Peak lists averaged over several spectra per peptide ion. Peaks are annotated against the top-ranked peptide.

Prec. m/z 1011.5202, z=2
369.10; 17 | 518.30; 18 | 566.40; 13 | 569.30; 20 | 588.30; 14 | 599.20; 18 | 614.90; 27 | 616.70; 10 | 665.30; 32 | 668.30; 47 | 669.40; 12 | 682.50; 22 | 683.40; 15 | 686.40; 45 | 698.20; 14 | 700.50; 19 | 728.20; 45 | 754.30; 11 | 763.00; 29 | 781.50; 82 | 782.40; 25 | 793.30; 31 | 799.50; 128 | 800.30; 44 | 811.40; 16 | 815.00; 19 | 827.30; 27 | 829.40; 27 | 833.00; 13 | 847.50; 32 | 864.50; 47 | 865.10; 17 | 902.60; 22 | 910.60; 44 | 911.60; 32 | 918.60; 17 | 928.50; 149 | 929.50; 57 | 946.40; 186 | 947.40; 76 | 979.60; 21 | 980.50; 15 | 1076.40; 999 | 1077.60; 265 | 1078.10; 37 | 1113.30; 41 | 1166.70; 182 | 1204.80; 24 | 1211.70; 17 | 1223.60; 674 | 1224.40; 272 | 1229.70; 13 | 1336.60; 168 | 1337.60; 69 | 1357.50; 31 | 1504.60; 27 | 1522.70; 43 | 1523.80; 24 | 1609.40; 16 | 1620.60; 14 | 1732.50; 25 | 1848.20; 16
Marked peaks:
518.30: y4
665.30: y5 +F
793.30: y6 +Q
864.50: y7 +A
979.60: y8 +D
1076.40: y9 +P
1223.60: y10 +F
1336.60: y11 +L
1522.70: y12 +W
686.40: b6
799.50: b7 +L
946.40: b8 +F
1229.70: b11 +PDA
1357.50: b12 +Q
668.30: b6-18
781.50: b7-18
928.50: b8-18
669.40: b6-18+i
782.40: b7-18+i
929.50: b8-18+i
947.40: b8+i
980.50: y8+i
1077.60: y9+i
1224.40: y10+i
1337.60: y11+i
1523.80: y12+i
Possible peptides: {"VIVTSWLFPDAQFDLDR": 0.99}
Modified residues: none | Molecular formula: C95H140N22O27 | Calculated mass: 2021.0258 Da | Matched intensity: 78% | Organism: Schizosaccharomyces pombe | Order not fixed by the main ion series: V1-S5, D14-R17

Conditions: Organism(s): Schizosaccharomyces pombe. Fragmentation was carried out by CID. MS2 resolution: low (0.5 m/z tolerance).